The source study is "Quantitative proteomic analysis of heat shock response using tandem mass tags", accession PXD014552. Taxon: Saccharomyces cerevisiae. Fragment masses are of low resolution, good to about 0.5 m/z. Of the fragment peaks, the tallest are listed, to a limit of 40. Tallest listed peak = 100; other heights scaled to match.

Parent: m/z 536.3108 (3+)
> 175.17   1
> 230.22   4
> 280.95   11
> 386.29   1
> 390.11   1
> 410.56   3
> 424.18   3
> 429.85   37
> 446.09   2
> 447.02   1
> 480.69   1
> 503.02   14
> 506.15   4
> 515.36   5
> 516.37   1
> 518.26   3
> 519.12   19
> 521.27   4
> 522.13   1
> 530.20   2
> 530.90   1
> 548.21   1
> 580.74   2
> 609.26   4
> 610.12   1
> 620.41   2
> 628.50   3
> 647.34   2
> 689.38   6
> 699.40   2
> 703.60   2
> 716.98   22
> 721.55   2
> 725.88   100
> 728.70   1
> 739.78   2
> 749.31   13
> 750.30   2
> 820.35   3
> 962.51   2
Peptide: [+229.1629]-C[+57.0215]MVEAAALK[+229.1629]R (confident, 99%)
Modifications: a TMT 6/10/11-plex tag on the N-terminus, carbamidomethylation on C1 and a TMT 6/10/11-plex tag on K9
Elemental formula: C63[13C]8H125N17[15N]2O18S2
Monoisotopic mass: 1605.9100 Da
Precursor error: +0.3 ppm
Explained intensity: 39%
From protein: Transaminated amino acid decarboxylase (ARO10, Q06408)
Residues: 623-632
Organism: Saccharomyces cerevisiae
Measured neutral mass: 1605.911 Da
What each peak is:
> 175.17   1 [?]
> 230.22   4 [?]
> 280.95   11 [?]
> 386.29   1 [?]
> 390.11   1 [?]
> 410.56   3 [?]
> 424.18   3 [?]
> 429.85   37 [y6²⁺]
> 446.09   2 [?]
> 447.02   1 [?]
> 480.69   1 [?]
> 503.02   14 [b2-H2O]
> 506.15   4 [?]
> 515.36   5 [y2-NH3]
> 516.37   1 [y2-NH3 isotope]
> 518.26   3 [?]
> 519.12   19 [?]
> 521.27   4 [b2]
> 522.13   1 [b2 isotope]
> 530.20   2 [?]
> 530.90   1 [?]
> 548.21   1 [?]
> 580.74   2 [?]
> 609.26   4 [y9²⁺]
> 610.12   1 [?]
> 620.41   2 [b3]
> 628.50   3 [y3-NH3]
> 647.34   2 [?]
> 689.38   6 [?]
> 699.40   2 [?]
> 703.60   2 [?]
> 716.98   22 [b9²⁺]
> 721.55   2 [?]
> 725.88   100 [?]
> 728.70   1 [?]
> 739.78   2 [?]
> 749.31   13 [b4]
> 750.30   2 [b4 isotope]
> 820.35   3 [b5]
> 962.51   2 [b7]